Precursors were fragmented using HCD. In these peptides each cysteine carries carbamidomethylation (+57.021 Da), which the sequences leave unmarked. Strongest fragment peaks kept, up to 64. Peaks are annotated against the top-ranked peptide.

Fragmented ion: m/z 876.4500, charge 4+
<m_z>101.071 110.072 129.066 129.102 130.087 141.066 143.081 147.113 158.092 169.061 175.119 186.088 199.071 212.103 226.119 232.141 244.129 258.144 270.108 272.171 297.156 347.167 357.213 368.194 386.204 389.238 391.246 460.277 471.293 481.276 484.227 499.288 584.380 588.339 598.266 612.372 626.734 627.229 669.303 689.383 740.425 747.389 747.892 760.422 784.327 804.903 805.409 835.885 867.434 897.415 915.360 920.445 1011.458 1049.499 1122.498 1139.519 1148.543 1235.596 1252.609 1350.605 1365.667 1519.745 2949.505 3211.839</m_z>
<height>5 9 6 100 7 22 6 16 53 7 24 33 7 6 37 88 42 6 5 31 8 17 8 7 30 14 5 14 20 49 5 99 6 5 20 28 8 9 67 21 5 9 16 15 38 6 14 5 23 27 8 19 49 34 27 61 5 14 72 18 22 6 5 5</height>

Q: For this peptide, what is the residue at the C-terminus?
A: Residue: arginine (R).

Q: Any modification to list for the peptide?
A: No, none to report.

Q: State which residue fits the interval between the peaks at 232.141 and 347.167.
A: Gap of 115.026 observed, consistent with residue mass 115.027 for aspartate (D).

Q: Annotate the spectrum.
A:
ion	m/z
a1	101.071
H immonium	110.072
internal AA	143.081
y1-NH3	158.092
y1	175.119
internal AN	186.088
y2	232.141
internal DK	244.129
internal KE	258.144
y3	347.167
internal DKL	357.213
b3-H2O	368.194
b3	386.204
a4	471.293
b4-H2O	481.276
y4	484.227
b4	499.288
y5	598.266
y6	669.303
y13²⁺	747.389
y7	784.327
y14²⁺	804.903
y16-NH3²⁺	867.434
y8	897.415
y9	1011.458
y10-NH3	1122.498
y10	1139.519
y11-NH3	1235.596
y11	1252.609
y12	1365.667

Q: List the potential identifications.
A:
* QKELNHMLSDTGNRKAADKLIQNLDANHDGR - 90%

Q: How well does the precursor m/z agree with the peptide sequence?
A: The expected m/z is 876.4447, making the error +6.1 ppm.

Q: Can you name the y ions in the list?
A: y1, y2, y3, y4, y5, y6, y7, y8, y9, y10, y11, y12, y13 and y14.

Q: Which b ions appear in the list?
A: b3 and b4.

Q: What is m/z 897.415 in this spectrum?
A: The peak at m/z 897.415 belongs to y8, i.e. the last 8 residues (LDANHDGR), charge 1+.